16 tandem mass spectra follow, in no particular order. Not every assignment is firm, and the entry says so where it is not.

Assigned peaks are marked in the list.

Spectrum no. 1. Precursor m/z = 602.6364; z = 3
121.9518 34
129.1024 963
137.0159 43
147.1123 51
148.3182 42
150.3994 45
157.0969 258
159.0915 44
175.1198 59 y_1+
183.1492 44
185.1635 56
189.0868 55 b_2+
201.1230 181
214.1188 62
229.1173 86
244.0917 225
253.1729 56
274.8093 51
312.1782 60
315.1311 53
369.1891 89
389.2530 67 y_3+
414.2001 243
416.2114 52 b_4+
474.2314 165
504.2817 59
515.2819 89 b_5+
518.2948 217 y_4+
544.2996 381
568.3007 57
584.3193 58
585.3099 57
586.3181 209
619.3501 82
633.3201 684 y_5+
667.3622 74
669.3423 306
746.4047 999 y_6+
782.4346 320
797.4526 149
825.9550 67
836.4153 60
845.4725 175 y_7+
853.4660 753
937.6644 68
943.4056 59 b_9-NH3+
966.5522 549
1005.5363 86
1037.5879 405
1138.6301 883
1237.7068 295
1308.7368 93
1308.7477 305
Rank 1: STINVSNDEVIDEITR with an M+1 precursor
Reliability: very strong
Other possibilities: none
Molecular formula: C74H125N21O31; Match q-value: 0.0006

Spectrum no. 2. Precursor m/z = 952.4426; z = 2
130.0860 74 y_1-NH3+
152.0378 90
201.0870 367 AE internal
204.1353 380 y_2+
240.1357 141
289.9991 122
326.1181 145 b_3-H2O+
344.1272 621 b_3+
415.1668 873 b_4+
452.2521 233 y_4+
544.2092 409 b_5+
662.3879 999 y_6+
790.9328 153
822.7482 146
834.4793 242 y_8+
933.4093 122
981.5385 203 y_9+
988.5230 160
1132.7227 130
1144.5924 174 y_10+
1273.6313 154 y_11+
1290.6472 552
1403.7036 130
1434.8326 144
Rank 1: C[Pyro-carbamidomethyl]SLAESEYFATPITFGK
Reliability: moderate
Other possibilities: none

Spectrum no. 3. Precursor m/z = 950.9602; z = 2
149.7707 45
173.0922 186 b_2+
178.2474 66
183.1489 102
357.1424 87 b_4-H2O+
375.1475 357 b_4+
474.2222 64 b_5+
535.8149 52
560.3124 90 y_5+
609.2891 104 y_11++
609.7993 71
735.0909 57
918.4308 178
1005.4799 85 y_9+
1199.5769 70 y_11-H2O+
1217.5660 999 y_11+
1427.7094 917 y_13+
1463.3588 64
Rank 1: ATSDVPIPDEQSTSQTPK
Reliability: strong
Other possibilities: none
Molecular formula: C79H129N21O33; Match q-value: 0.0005; Source protein: Proline-, glutamic acid- and leucine-rich protein 1-like isoform X1 (LOC113497688, A0A7E5VXV9); Location: 637-654

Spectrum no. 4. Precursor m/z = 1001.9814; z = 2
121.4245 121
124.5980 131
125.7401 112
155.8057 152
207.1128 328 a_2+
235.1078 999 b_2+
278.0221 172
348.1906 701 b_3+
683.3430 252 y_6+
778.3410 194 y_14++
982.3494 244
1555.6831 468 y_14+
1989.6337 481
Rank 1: SFIVESNDAENIHGENVK with an M+1 precursor
Reliability: weak
Other possibilities: none

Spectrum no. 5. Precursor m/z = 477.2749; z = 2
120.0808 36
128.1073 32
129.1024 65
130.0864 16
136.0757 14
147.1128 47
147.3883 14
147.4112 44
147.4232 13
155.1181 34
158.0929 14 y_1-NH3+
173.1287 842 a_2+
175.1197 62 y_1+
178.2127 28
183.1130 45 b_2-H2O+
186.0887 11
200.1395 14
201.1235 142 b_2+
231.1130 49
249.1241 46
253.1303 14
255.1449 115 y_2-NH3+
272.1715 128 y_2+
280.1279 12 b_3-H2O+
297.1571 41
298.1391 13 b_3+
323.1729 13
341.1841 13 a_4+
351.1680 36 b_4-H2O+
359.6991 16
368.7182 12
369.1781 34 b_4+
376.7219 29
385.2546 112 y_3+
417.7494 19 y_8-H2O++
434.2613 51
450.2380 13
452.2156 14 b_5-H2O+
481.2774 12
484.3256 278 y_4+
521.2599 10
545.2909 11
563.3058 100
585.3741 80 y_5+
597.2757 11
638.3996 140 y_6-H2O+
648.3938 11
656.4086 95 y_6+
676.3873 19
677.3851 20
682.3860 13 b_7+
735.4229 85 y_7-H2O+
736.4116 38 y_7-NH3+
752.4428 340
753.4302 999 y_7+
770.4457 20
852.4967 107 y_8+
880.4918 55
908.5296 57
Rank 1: TVN[Ammonia-loss]ATVLPR
Reliability: moderate
Other possibilities: none

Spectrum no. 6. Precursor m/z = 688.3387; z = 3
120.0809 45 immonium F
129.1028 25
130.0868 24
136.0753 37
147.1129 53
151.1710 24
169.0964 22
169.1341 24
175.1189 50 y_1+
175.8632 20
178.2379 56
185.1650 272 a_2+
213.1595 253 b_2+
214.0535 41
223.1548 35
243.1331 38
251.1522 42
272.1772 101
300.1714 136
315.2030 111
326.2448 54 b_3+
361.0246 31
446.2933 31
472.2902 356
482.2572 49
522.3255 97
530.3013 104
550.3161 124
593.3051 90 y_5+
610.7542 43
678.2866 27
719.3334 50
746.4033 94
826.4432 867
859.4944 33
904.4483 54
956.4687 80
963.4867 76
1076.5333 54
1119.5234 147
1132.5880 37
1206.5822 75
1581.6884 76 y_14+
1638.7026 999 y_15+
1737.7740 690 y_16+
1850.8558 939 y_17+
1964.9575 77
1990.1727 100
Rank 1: VLLVGGAERDN[Deamidated]TEDAEFAR
Reliability: weak
Other possibilities: none

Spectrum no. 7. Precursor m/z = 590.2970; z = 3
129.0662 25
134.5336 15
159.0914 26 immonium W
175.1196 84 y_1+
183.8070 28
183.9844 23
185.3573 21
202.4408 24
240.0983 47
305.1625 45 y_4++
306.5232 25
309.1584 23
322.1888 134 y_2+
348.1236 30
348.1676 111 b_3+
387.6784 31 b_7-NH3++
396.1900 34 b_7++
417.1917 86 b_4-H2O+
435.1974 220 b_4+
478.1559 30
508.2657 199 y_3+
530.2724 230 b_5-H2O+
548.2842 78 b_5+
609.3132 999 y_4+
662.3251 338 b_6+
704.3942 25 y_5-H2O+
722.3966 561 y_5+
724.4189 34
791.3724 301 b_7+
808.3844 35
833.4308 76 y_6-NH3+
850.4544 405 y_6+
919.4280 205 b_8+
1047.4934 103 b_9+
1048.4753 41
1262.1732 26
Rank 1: LN[Ammonia-loss]HSLNEQQITWFR
Reliability: moderate
Other possibilities: none

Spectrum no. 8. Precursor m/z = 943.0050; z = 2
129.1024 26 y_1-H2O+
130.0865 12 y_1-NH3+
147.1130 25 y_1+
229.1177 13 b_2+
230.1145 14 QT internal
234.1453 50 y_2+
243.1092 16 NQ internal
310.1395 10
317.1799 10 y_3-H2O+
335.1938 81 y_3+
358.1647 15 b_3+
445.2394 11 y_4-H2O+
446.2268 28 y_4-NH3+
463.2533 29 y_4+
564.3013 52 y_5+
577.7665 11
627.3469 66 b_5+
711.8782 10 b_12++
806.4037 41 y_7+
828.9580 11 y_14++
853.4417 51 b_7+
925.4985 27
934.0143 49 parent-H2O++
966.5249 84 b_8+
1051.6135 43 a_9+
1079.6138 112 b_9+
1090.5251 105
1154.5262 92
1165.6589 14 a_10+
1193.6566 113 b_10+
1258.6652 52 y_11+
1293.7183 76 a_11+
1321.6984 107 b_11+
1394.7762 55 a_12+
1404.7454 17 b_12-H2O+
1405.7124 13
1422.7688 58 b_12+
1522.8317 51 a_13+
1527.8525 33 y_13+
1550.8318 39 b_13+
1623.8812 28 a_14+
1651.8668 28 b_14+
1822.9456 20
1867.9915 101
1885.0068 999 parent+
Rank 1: VEELRPEIINQTQTSK
Reliability: very strong
Other possibilities: none
Molecular formula: C80H137N23O29; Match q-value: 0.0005; Source protein: Small ribosomal subunit protein RACK1 (LOC118272196, A0A2H1WAA4); Location: 267-282; Specificity: one end was not made by the enzyme

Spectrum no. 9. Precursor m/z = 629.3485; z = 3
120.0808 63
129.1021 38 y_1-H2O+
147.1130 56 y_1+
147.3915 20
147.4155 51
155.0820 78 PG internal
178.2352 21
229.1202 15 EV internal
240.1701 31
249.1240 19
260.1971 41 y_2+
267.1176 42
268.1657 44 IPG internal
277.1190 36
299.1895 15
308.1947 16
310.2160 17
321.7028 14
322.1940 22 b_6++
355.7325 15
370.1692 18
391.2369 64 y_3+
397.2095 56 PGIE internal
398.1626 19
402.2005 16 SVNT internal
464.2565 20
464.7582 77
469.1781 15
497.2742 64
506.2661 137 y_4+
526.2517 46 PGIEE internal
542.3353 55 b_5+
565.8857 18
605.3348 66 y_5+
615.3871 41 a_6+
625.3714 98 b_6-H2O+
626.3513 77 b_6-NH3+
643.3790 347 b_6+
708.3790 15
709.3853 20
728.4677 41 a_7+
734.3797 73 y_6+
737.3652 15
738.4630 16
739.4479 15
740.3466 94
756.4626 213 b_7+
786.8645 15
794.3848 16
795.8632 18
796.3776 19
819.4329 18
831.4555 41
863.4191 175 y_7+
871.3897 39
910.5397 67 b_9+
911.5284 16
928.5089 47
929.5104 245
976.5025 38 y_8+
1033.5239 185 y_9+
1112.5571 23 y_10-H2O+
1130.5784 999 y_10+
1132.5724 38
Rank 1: KLSVNTIPGIEEVN[Deamidated]MIK
Reliability: very strong
Other possibilities: none
Molecular formula: C83H144N20O27S; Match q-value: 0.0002

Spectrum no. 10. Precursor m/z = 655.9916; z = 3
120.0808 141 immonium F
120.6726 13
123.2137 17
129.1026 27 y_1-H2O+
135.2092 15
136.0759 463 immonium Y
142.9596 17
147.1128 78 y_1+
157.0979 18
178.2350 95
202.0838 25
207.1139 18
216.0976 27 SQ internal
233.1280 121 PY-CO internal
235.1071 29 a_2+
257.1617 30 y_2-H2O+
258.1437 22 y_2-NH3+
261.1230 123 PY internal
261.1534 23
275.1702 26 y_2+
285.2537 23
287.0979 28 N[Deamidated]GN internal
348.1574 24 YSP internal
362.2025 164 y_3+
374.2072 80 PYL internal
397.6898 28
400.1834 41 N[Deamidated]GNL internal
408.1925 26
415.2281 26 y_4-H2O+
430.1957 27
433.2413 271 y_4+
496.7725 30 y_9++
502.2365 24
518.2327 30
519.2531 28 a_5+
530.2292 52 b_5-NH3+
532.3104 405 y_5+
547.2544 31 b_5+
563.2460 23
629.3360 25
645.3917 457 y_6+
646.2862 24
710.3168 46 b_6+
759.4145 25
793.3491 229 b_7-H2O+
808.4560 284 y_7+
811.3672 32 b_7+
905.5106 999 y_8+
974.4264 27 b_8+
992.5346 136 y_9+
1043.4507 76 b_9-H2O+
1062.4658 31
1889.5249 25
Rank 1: FN[Deamidated]GNLYTYSPYLVASQK
Reliability: strong
Other possibilities: none
Molecular formula: C92H132N20O28; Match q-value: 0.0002; Source protein: Dolichyl-diphosphooligosaccharide--protein glycosyltransferase subunit 1 (LOC113496782, A0A7E5VU81); Location: 158-174

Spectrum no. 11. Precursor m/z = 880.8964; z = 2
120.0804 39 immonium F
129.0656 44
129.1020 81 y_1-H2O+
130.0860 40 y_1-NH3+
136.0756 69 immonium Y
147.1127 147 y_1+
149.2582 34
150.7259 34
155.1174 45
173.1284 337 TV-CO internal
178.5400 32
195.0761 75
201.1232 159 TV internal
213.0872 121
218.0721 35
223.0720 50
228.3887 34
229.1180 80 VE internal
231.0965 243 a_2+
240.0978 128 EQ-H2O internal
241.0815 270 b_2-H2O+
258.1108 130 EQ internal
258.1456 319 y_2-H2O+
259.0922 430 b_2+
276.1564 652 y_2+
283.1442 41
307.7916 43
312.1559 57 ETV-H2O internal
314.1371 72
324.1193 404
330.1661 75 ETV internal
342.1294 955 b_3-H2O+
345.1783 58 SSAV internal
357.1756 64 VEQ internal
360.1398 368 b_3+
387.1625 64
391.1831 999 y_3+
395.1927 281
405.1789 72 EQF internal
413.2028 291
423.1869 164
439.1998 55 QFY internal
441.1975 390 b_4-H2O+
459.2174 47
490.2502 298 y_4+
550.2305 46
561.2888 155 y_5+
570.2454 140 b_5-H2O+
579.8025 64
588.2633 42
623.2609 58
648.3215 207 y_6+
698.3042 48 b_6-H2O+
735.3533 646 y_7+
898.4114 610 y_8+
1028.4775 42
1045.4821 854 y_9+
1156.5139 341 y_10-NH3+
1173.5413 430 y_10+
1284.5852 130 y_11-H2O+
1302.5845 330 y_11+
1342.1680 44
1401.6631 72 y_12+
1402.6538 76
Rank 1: EETVEQFYSSAVN[Deamidated]EK
Reliability: very strong
Other possibilities: none
Molecular formula: C76H113N17O31; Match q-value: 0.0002; Source protein: Ubiquitin carboxyl-terminal hydrolase (LOC113501723, A0A7E5WEZ2); Location: 529-543

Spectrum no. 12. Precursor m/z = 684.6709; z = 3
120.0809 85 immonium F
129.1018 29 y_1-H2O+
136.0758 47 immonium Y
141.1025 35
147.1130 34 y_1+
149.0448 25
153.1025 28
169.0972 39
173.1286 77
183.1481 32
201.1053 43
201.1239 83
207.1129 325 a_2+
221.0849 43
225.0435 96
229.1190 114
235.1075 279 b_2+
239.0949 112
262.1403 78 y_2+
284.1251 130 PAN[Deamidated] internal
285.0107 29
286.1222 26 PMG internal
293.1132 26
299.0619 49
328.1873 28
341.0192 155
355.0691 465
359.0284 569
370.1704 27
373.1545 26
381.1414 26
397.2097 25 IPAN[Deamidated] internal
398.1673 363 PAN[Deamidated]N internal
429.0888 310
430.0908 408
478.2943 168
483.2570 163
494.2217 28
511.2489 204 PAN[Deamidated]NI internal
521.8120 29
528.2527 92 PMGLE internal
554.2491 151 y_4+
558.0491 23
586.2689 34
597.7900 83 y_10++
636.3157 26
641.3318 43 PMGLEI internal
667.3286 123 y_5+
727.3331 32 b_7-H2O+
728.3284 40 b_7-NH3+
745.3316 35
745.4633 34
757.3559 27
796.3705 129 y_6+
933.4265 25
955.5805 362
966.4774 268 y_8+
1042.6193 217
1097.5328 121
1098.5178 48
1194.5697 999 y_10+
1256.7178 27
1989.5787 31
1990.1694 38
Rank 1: SFIPAN[Deamidated]NIPMGLEIYEDK
Reliability: weak
Other possibilities: SFIPANN[Deamidated]IPMGLEIYEDK (weak)
Source protein: Protein yellow (LOC113498622, A0A7E5W1J7); Location: 49-66

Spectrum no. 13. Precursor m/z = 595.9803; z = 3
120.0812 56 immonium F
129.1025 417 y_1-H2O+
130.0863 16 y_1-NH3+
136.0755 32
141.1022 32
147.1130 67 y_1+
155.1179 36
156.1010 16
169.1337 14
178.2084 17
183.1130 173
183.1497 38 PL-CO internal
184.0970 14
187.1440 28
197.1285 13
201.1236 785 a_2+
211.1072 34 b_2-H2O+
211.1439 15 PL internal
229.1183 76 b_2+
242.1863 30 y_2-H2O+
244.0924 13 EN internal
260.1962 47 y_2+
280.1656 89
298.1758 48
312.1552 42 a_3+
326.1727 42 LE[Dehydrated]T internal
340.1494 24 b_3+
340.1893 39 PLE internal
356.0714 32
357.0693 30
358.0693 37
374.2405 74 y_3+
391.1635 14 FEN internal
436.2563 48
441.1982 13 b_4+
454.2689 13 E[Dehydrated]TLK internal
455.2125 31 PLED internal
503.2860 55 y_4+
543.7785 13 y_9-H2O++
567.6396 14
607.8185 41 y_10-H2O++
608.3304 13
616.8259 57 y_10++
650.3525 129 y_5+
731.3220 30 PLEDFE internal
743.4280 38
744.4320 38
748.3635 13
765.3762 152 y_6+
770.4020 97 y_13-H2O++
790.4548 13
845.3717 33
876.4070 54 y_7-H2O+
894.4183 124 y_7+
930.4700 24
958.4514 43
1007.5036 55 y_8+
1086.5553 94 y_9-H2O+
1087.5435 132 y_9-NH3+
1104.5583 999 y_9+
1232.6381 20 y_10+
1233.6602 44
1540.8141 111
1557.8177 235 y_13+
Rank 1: DLE[Dehydrated]TLKPLEDFENLK
Reliability: weak
Other possibilities: DLET[Dehydrated]LKPLEDFENLK (very weak); D[Dehydrated]LETLKPLEDFENLK (very weak)
Source protein: Acidic leucine-rich nuclear phosphoprotein 32 family member A (LOC113500458, A0A7E5WA41); Location: 97-111

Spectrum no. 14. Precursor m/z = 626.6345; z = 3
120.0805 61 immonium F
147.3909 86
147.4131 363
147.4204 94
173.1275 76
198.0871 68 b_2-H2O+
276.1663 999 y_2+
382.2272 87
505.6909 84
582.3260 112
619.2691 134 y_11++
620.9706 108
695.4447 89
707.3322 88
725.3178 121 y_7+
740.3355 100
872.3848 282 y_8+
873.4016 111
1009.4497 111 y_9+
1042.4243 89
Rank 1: QSLAQLNNHFGGGYN[Deamidated]TR
Reliability: strong
Other possibilities: none
Molecular formula: C80H120N26O27; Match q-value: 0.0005; Source protein: THO complex subunit 4C (LOC113492789, A0A7E5VD91); Location: 266-282

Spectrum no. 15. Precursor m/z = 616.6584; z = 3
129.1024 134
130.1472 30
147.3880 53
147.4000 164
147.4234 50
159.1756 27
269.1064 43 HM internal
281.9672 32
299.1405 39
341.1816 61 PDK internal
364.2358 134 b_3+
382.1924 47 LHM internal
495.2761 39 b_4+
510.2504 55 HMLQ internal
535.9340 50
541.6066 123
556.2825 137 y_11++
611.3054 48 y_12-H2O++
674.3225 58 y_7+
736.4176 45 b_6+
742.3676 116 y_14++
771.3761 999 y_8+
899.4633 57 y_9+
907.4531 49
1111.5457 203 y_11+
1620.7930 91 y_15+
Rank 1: LLHMLQPDKPGSSNGPR with an M+1 precursor
Reliability: strong
Other possibilities: none
Molecular formula: C79H131N25O24S; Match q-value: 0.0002

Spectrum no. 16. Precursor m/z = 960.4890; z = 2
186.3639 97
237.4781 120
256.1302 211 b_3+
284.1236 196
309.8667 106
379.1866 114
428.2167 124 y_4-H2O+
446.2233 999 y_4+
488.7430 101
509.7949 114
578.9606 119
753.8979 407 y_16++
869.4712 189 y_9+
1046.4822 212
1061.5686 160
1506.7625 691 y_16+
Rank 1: GTPGTPGPDGLTGPVGLP[Oxidation]GEK
Reliability: weak
Other possibilities: none

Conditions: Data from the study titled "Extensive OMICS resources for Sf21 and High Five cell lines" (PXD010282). The study covers Spodoptera frugiperda and Trichoplusia ni. The protease here was trypsin. Note that fragments of known charge are reported as if singly charged.